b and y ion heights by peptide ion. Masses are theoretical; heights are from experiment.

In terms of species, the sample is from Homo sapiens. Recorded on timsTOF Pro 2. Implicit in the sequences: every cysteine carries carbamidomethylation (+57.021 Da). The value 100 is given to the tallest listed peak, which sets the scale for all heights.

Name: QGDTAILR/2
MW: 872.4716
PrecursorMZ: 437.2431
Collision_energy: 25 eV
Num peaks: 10
288.2030 35 y2
301.1143 5 b3
401.2871 71 y3
402.1619 9 b4
472.3242 100 y4
573.3719 69 y5
586.2831 2 b6
688.3988 45 y6
699.3672 5 b7
745.4203 75 y7

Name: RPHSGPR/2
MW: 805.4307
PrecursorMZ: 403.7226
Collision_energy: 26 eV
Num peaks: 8
254.1611 68 b2
272.1717 100 y2
329.1932 66 y3
416.2252 65 y4
478.2521 100 b4
535.2736 99 b5
632.3263 69 b6
650.3369 75 y6

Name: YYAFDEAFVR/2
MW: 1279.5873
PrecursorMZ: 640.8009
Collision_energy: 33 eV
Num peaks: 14
274.1874 21 y2
327.1339 29 b2
398.1711 68 b3
421.2558 16 y3
492.2929 14 y4
545.2394 12 b4
621.3355 75 y5
660.2664 28 b5
736.3624 50 y6
860.3461 7 b7
883.4308 77 y7
954.4680 100 y8
1007.4146 15 b8
1117.5312 14 y9

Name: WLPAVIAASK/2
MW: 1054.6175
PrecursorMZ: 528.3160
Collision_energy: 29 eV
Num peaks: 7
376.2191 43 y4
489.3031 19 y5
567.3289 19 b5
588.3715 32 y6
659.4086 47 y7
756.4614 100 y8
869.5455 38 y9

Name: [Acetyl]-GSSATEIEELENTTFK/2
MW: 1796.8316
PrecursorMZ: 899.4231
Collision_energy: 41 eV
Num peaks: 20
274.1034 33 b3
294.1812 29 y2
345.1405 25 b4
395.2289 57 y3
446.1881 35 b5
496.2766 20 y4
575.2308 86 b6
610.3195 47 y5
688.3148 84 b7
739.3621 49 y6
817.3574 18 b8
852.4462 81 y7
946.4000 21 b9
981.4888 69 y8
1059.4840 22 b10
1110.5314 30 y9
1223.6154 100 y10
1352.6580 24 y11
1403.6173 17 b13
1453.7057 29 y12